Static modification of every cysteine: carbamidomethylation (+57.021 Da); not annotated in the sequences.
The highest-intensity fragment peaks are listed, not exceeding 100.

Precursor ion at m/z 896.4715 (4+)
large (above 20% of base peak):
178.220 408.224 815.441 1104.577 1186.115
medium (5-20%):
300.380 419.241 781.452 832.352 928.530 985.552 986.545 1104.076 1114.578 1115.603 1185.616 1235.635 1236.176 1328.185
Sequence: AK(gg)GPVTIPYPLFQSHVEDLYVEGLPEGIPFR (confidence 90%)
Modifications: a diglycine remnant of ubiquitin on K2 | Formula: C168H252N40O47 | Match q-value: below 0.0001 | Protein: General transcription factor II-I (GTF2I, P78347) | Position in protein: 379-409 | Species: Homo sapiens | Precursor neutral mass: 3581.857 Da
Interpreted peaks:
* 419.241 = y(3) +PFR
* 815.441 = y(7)
* 408.224 = y(7)++
* 928.530 = y(8) +L
* 985.552 = y(9) +G
* 1114.578 = y(10) +E
* 781.452 = b(7)
* 1104.076 = b(19)++
* 1185.616 = b(20)++ +Y
* 1328.185 = b(23)++ +VEG
* 1104.577 = b(19)++ isotope
* 1186.115 = b(20)++ isotope

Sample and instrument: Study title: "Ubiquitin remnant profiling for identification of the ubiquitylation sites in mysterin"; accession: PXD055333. The sample was sourced from Homo sapiens. Experimental condition: strain: HEK293T; material: cells; extract: K-ε-GG ubiquitin remnant peptide enrichment. Digestion enzyme: trypsin. For these measurements the instrument was Orbitrap Fusion Lumos and fragmentation was done by HCD.